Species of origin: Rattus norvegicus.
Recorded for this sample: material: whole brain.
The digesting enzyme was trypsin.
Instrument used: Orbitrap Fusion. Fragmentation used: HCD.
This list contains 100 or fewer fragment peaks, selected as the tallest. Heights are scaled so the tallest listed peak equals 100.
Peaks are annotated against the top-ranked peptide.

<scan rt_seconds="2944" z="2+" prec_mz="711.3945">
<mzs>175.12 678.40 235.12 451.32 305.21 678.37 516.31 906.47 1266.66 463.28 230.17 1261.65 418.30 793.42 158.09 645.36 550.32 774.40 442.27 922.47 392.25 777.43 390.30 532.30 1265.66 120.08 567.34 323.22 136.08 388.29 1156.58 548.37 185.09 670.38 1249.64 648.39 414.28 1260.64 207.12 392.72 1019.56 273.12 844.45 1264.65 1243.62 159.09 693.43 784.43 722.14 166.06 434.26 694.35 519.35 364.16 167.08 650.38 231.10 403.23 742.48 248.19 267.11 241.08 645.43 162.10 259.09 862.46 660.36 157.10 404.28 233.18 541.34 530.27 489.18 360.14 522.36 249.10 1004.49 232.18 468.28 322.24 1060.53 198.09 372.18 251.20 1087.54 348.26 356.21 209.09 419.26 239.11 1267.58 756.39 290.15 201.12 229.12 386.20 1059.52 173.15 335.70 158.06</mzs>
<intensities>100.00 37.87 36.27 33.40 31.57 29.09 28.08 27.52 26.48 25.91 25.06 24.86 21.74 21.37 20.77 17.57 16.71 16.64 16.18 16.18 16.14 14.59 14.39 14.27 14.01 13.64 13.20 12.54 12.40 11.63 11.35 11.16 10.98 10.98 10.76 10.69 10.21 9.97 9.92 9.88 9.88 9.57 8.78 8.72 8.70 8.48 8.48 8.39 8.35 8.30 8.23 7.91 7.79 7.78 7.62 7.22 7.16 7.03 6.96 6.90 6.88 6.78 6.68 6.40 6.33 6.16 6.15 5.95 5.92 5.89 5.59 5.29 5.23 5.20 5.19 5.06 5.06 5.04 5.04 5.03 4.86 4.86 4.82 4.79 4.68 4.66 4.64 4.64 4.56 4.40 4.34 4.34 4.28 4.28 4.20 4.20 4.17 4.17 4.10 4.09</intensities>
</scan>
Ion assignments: {"y1-NH3": 158.09, "y1": 175.12, "y2-NH3": 273.12, "y2": 290.15, "cleaved tag": 305.21, "internal TEE": 360.14, "internal EEL": 372.18, "y3-NH3": 386.20, "a1": 390.30, "y3": 403.23, "b1": 418.30, "internal TEEE": 489.18, "y4": 516.31, "b2": 519.35, "y5": 645.36, "b3": 648.39, "y6-H2O": 756.39, "y6": 774.40, "b4": 777.43, "b5": 906.47, "y8": 1004.49, "b6": 1019.56}
Candidates, best first:
1. (tmtpro)-LTEEELLDR	0.99
Modified residues: a TMTpro tag on the N-terminus
Molecular formula: C55[13C]7H105N13[15N]2O22
Calculated monoisotopic mass: 1420.7734 Da
Intensity explained: 31%
Bond coverage: 8 of 8
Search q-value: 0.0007
Neutral mass: 1420.774 Da
Order not shown by the fragments: none